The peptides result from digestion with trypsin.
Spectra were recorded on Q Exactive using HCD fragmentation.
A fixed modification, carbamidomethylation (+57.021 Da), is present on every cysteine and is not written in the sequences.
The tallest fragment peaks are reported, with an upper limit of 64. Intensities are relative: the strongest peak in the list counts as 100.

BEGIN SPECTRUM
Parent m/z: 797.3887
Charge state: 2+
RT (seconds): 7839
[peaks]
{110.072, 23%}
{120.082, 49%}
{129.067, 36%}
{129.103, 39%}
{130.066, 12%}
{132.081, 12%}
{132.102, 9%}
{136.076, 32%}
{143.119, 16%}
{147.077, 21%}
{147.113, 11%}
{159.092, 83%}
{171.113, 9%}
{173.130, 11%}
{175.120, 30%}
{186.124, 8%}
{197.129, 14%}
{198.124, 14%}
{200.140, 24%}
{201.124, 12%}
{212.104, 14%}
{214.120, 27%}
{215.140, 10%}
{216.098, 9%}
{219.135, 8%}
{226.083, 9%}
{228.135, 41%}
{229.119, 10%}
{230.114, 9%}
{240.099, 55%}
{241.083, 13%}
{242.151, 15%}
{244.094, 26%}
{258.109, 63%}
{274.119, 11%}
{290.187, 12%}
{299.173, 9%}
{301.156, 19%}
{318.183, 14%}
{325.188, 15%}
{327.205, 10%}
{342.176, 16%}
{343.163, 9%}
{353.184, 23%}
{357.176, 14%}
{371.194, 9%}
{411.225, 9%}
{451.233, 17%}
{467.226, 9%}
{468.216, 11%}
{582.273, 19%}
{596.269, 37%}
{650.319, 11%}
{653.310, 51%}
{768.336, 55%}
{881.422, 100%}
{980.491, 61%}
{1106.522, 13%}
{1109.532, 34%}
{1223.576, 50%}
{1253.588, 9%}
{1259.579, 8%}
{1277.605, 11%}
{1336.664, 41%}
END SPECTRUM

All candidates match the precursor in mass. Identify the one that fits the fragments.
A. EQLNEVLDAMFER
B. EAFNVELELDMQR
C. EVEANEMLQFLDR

Chosen: A (EQLNEVLDAMFER). The b and y ions that match come to 12 for A, 1 for B and 2 for C.

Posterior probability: 99%
Peak identities:
y1: 175.120
y3: 451.233
y4: 582.273
y5: 653.310
y6: 768.336
y7: 881.422
y8: 980.491
y9: 1109.532
y10: 1223.576
y11: 1336.664
b2: 258.109
b3: 371.194
b2-H2O: 240.099
b2-NH3: 241.083
b3-H2O: 353.184
b4-H2O: 467.226
b5-H2O: 596.269
a2: 230.114
int. LN-CO: 200.140
int. EV-CO: 201.124
int. NE-CO: 216.098
int. NE-H2O: 226.083
int. LN: 228.135
int. EV: 229.119
int. QL: 242.151
int. NE: 244.094
int. NEV: 343.163
int. LNE: 357.176
imm F: 120.082